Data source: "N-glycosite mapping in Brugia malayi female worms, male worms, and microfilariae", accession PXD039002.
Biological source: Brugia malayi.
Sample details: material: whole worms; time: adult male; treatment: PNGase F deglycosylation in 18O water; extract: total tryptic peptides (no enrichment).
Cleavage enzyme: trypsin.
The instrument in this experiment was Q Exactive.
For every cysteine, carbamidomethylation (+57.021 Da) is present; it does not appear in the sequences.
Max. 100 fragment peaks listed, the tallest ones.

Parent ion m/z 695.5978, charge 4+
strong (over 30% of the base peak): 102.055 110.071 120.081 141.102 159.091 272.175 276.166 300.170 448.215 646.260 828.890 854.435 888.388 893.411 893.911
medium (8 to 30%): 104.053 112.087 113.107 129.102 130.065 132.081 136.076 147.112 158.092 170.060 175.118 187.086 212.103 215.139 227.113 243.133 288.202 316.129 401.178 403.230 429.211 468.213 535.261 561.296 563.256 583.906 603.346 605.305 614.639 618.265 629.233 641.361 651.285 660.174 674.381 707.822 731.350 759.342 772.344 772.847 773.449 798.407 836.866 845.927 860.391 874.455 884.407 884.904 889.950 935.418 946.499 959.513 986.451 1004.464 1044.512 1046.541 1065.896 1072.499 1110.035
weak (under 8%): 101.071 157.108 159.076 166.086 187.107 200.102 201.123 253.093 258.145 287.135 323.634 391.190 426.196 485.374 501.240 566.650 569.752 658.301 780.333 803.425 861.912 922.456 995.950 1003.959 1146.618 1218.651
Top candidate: RDEMNIEIAPNVDHVSADVLIGDTR - very high, 99%
Modifications: none
Theoretical neutral mass: 2778.3607 Da
Mass error: +0.5 ppm
Explained intensity: 39%
Cleavages seen: 15 of 24
Organism: Brugia malayi
Precursor neutral mass: 2778.362 Da
Order taken from the database: R1-E3, M4-N5, P10-V15, A17-D18
Identified fragments:
mz,ion
102.055,immonium E
104.053,immonium M
110.071,immonium H
112.087,immonium R-NH3
157.108,y1-H2O
158.092,y1-NH3
175.118,y1
258.145,int VSA
276.166,y2
323.634,b5 2+
391.190,y3
401.178,b3
426.196,int PNVD
448.215,y4
501.240,b8 2+
561.296,y5
563.256,int PNVDH
618.265,a5
629.233,b5-NH3
646.260,b5
674.381,y6
731.350,a6
759.342,b6
773.449,y7
845.927,y16-NH3 2+
854.435,y16 2+
860.391,a7
888.388,b7
889.950,y17 2+
946.499,y18 2+
959.513,y9
1003.959,b18 2+
1004.464,b18 2+ 13C
1044.512,a9
1046.541,y10
1072.499,b9
1110.035,b20 2+